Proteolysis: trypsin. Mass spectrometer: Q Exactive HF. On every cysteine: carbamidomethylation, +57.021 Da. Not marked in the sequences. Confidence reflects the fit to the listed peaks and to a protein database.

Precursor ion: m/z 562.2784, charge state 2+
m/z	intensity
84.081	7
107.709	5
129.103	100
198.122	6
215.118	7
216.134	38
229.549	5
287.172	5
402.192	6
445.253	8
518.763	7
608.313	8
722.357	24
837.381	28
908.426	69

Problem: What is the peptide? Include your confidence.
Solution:
1. SKADNYAAQR 99%

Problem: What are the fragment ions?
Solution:
K-17 immonium: 84.08
b2-18: 198.12
b2: 216.13
b3: 287.17
b4: 402.19
y4: 445.25
y9^2+: 518.76
y5: 608.31
y6: 722.36
y7: 837.38
y8: 908.43

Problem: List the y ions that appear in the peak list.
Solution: y4, y5, y6, y7, y8 and y9.